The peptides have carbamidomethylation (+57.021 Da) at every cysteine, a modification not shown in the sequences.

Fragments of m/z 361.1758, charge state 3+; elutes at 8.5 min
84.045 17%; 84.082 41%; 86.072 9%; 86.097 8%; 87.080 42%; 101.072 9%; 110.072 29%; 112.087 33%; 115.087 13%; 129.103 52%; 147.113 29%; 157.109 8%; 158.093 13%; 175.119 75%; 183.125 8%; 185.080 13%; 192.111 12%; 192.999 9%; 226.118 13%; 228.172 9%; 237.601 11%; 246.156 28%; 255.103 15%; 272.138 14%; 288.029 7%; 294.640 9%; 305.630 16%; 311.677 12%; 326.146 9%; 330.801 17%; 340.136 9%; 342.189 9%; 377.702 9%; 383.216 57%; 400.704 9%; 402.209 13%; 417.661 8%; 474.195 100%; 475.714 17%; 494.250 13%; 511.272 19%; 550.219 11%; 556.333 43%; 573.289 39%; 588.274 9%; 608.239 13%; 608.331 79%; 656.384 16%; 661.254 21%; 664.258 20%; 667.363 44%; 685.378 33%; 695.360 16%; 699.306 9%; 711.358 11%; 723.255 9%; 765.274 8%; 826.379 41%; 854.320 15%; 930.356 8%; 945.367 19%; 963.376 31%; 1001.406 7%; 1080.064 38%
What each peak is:
ion	m/z
Q-NH3 immonium	84.045
Q immonium	101.072
H immonium	110.072
R-NH3 immonium	112.087
y1-H2O	157.109
y1-NH3	158.093
y1	175.119
y3(2+)	192.111
b4(2+)	237.601
y2	246.156
y3	383.216
b4	474.195
y4-NH3	494.250
y4	511.272
y5	608.331
b6	699.306
Sequences that fit:
#1 SDRDPQHAR [firm]
Modifications: none
Chemical formula: C42H68N18O16
Theoretical neutral mass: 1080.5061 Da
Precursor mass error: -0.5 ppm
Share of listed intensity explained: 37%
Bonds covered: 5 of 8
Observed mass: 1080.506 Da
Order not shown by the fragments: S1-D4

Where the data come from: Protease for the digest: trypsin. The measurements were made on Q Exactive Plus.